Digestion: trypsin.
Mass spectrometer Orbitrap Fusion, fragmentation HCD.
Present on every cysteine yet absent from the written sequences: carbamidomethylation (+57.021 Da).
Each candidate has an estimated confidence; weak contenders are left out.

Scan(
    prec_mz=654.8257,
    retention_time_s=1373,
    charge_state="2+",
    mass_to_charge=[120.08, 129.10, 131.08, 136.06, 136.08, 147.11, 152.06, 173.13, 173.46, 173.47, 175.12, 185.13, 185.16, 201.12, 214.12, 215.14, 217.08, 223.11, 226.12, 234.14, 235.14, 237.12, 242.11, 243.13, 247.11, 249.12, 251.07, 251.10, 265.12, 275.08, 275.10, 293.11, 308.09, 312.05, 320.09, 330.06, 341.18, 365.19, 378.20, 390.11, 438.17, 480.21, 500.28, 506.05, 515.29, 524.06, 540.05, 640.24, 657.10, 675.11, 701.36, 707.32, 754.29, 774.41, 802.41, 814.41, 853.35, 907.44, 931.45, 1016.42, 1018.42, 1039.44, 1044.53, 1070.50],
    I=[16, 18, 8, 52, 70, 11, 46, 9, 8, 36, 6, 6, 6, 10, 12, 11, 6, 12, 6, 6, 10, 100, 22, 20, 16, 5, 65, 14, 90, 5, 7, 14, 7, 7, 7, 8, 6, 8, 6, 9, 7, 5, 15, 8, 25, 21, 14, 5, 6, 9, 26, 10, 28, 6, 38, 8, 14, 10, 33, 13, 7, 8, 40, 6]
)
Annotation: a2 = 237.12 | b2 = 265.12 | imm. Y = 136.08 | y10 = 1044.53 | y8 = 802.41 | y9 = 931.45 | y7 = 701.36 | y5 = 515.29 | b2-H2O = 247.11 | y1 = 175.12 | b3 = 378.20 | int. PVGS = 341.18
Peptide: TYLETGEPVGSR
Est. probability: 0.99
PTMs: none; Calculated mass: 1307.6357 Da; Mass error: +0.8 ppm; Bonds covered: 6 of 11; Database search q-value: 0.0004; Neutral mass: 1307.637 Da; Order taken from the database: T1-Y2, G6-E7, P8-S11